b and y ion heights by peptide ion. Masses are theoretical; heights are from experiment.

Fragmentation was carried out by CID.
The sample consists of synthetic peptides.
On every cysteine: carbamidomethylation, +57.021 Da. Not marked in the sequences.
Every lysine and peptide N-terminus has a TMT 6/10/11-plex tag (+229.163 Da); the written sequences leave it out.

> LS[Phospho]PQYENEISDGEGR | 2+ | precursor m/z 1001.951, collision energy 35
418.204 (100.0%) = y4
1493.650 (96.0%) = y13
747.329 (66.0%) = y13 2+
1585.698 (66.0%) = b11
898.427 (38.0%) = b5
976.433 (33.0%) = y9
733.348 (25.0%) = y7
1268.539 (23.0%) = y11
533.231 (19.0%) = y5
620.263 (19.0%) = y6
1027.470 (17.0%) = b6
510.253 (16.0%) = b2
862.390 (16.0%) = y8
1270.555 (14.0%) = b8
1383.640 (14.0%) = b9
735.364 (13.0%) = b4
830.828 (13.0%) = y14 2+
1105.476 (13.0%) = y10
634.773 (12.0%) = y11 2+
1141.513 (12.0%) = b7
343.254 (9.0%) = b1
1828.784 (9.0%) = b14
488.720 (8.0%) = y9 2+
553.241 (7.0%) = y10 2+
698.802 (6.0%) = y12 2+
1771.762 (6.0%) = b13
1642.720 (5.0%) = b12
1470.672 (4.0%) = b10
1660.649 (4.0%) = y14
361.183 (2.0%) = y3
607.305 (2.0%) = b3
1396.598 (2.0%) = y12
367.177 (1.0%) = y7 2+

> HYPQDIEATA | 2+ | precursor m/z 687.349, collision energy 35
592.301 (100.0%) = b8 2+
556.782 (65.0%) = b7 2+
642.825 (56.0%) = b9 2+
530.292 (16.0%) = b2
983.515 (15.0%) = b6
492.261 (13.0%) = b6 2+
435.719 (11.0%) = b5 2+
870.431 (11.0%) = b5
619.293 (9.0%) = y6
844.405 (7.0%) = y8
755.404 (5.0%) = b4
1112.557 (5.0%) = b7
367.229 (4.0%) = b1
1183.594 (4.0%) = b8
504.266 (2.0%) = y5
627.345 (2.0%) = b3
1007.468 (2.0%) = y9
391.182 (1.0%) = y4

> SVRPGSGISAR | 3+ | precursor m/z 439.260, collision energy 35
286.690 (100.0%) = b3 2+
535.811 (88.9%) = b9 2+
571.330 (88.9%) = b10 2+
407.243 (48.1%) = b6 2+
744.400 (42.6%) = y8
503.294 (38.9%) = y5
416.271 (37.0%) = b2
175.119 (35.2%) = y1
572.372 (29.6%) = b3
333.188 (24.1%) = y3
372.704 (24.1%) = y8 2+
492.295 (20.4%) = b8 2+
363.727 (16.7%) = b5 2+
500.288 (14.8%) = y10 2+
590.326 (14.8%) = y6
317.202 (13.0%) = b1
647.347 (13.0%) = y7
446.272 (9.3%) = y4
246.156 (5.6%) = y2
223.640 (3.7%) = y4 2+
726.446 (3.7%) = b5
335.216 (1.9%) = b4 2+

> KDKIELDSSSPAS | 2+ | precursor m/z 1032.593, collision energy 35
765.479 (100.0%) = b7 2+
896.027 (33.0%) = b10 2+
980.072 (29.0%) = b12 2+
702.455 (28.0%) = b2
852.511 (17.0%) = b9 2+
944.553 (16.0%) = b11 2+
1362.731 (16.0%) = y11
808.995 (11.0%) = b8 2+
707.965 (8.0%) = b6 2+
587.428 (5.0%) = b1
1301.840 (4.0%) = b5
1529.951 (4.0%) = b7
1172.797 (3.0%) = b4
739.383 (2.0%) = y12 2+
1059.713 (2.0%) = b3
1791.047 (2.0%) = b10
650.263 (1.0%) = y7
1414.924 (1.0%) = b6
1477.758 (1.0%) = y12

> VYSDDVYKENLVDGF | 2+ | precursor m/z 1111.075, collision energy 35
1000.025 (100.0%) = b13 2+
892.977 (21.0%) = b11 2+
942.511 (20.0%) = b12 2+
809.388 (14.0%) = b5
836.435 (10.0%) = b10 2+
1412.762 (10.0%) = y10
694.361 (9.0%) = b4
1028.536 (8.0%) = b14 2+
1527.789 (7.0%) = y11
779.414 (6.0%) = b9 2+
714.892 (3.0%) = b8 2+
908.456 (3.0%) = b6
1071.520 (3.0%) = b7
1313.694 (3.0%) = y9
1892.911 (3.0%) = y14
492.302 (2.0%) = b2
1150.631 (2.0%) = y8
1557.820 (2.0%) = b9
1729.848 (2.0%) = y13
329.239 (1.0%) = b1
579.334 (1.0%) = b3
1428.777 (1.0%) = b8

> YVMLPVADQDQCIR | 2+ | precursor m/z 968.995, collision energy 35
1201.563 (100.0%) = y10
736.427 (74.0%) = b4
623.342 (64.0%) = b3
819.378 (54.0%) = y6
576.292 (42.0%) = y4
1118.612 (37.0%) = b8
492.302 (30.0%) = b2
1361.697 (29.0%) = b10
393.234 (22.0%) = b1
1445.688 (19.0%) = y12
1314.647 (18.0%) = y11
1544.756 (13.0%) = y13
932.548 (12.0%) = b6
1005.442 (8.0%) = y8
934.405 (7.0%) = y7
1003.585 (6.0%) = b7
691.319 (3.0%) = y5
833.479 (3.0%) = b5
1104.510 (3.0%) = y9
1246.670 (3.0%) = b9
1762.871 (3.0%) = b13
448.234 (2.0%) = y3
1489.756 (2.0%) = b11
1649.786 (2.0%) = b12
601.285 (1.0%) = y10 2+
657.827 (1.0%) = y11 2+
772.882 (1.0%) = y13 2+

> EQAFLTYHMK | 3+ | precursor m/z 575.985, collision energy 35
507.316 (100.0%) = y2
376.276 (60.0%) = y1
644.375 (52.0%) = y3
322.691 (38.0%) = y3 2+
610.319 (37.0%) = b8 2+
558.308 (34.0%) = b3
705.377 (28.0%) = b4
919.509 (24.0%) = b6
818.461 (21.0%) = b5
1082.572 (17.0%) = b7
675.839 (14.0%) = b9 2+
807.438 (12.0%) = y4
404.223 (11.0%) = y4 2+
454.747 (7.0%) = y5 2+
487.271 (7.0%) = b2
908.486 (6.0%) = y5
359.213 (5.0%) = b1
511.289 (5.0%) = y6 2+
684.371 (4.0%) = y9 2+
620.341 (2.0%) = y8 2+
1021.570 (2.0%) = y6
188.642 (1.0%) = y1 2+